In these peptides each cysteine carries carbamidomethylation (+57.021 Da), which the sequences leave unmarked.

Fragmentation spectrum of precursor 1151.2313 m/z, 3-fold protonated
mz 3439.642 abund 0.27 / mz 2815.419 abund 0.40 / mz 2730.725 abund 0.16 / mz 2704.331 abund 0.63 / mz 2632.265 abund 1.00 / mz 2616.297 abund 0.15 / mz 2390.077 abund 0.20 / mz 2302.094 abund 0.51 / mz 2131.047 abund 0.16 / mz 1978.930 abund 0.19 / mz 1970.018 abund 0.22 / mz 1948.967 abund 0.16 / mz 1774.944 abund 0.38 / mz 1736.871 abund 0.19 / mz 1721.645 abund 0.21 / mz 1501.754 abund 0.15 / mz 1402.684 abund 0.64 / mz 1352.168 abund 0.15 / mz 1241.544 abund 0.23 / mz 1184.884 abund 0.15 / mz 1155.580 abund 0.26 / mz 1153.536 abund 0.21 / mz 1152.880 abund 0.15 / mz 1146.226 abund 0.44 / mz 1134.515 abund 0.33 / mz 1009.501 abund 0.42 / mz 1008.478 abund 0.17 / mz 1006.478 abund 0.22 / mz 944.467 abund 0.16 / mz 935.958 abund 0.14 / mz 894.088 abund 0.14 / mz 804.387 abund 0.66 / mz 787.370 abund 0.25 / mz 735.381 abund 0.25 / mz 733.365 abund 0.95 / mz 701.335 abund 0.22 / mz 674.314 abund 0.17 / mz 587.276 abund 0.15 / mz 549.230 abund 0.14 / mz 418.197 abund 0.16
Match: NTTTM[Oxidation]AIAPTTSSSAILGQTSPGIEPFSSNYYK
Confidence: low, 50%
Alternatives: NTTTMAIAP[Oxidation]TTSSSAILGQTSPGIEPFSSNYYK [very low, 30%]; NTTTMAIAPTTSSSAILGQTSP[Oxidation]GIEPFSSNYYK [very low, 10%]
Localization is not certain.
Protein's organism: Flavobacterium johnsoniae
Fragment matches for the first candidate: 418.197 = b4; 587.276 = y4; 674.314 = y5; 701.335 = y12++; 935.958 = y17-NH3++; 944.467 = y17++; 1134.515 = y9; 1352.168 = y26++; 2131.047 = b22-NH3; 2632.265 = y25

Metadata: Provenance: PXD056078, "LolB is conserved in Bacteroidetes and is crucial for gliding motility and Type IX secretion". The biological source of the sample is Flavobacterium johnsoniae. Proteins were proteolysed with trypsin. Instrument of acquisition: timsTOF Pro.